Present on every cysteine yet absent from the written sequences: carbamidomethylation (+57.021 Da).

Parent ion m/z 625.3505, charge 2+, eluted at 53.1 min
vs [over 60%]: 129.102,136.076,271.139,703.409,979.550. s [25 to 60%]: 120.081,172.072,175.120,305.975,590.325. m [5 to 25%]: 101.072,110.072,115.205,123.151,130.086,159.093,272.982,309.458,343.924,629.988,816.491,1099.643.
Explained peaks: 175.120 [y1 +R]; 590.325 [y5]; 703.409 [y6 +L]; 816.491 [y7 +L]; 979.550 [y8 +Y]; 172.072 [b2 +NG]; 271.139 [b3 +V]; 101.072 [immonium Q]; 136.076 [immonium Y]
Best match: NGVYLLSLSQR
Posterior probability: 0.99
Molecular formula: C55H92N16O17
Calculated monoisotopic mass: 1248.6826 Da
Matched intensity: 64%
Cleavages seen: 6 of 10
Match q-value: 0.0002
From protein: GRIP and coiled-coil domain-containing protein 2 (GCC2, Q8IWJ2)
Organism: Homo sapiens
Observed mass: 1248.686 Da
Order not fixed by the main ion series: N1-G2, S7-Q10

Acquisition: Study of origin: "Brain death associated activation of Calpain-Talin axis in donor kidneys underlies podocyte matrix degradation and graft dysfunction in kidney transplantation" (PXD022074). Taxonomy: Homo sapiens. For digestion, trypsin was used. Instrument of acquisition: Q Exactive HF.